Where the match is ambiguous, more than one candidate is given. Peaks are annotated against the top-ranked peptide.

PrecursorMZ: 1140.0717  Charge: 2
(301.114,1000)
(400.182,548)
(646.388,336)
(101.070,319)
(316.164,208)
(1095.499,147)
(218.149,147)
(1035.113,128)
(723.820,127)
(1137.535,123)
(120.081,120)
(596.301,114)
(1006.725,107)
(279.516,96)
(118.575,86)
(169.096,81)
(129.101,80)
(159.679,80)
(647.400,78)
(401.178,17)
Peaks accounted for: y2 218.149 | y6 646.388 | b3 301.114 | b4 400.182 | y1-H2O 129.101 | b6-H2O 596.301 | internal PA 169.096 | internal PAF 316.164 | Q immonium 101.070 | F immonium 120.081
Best candidate: DGQVITLNMGIDFNDPAFIAK [fairly confident]
Mods: none; Bonds covered: 4 of 20; Protein: S-adenosyl-l-methionine hydroxide adenosyltransferase C-terminal domain-containing protein (HMPREF9195_00383, A0AA87TH62); Location: 231-251; Order not shown by the fragments: D1-Q3, I5-D15, P16-I19, A20-K21

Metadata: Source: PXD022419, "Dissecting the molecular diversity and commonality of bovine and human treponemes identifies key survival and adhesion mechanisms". Conditions of this sample: material: cell pellet. Enzyme: trypsin. Instrument used: Q Exactive.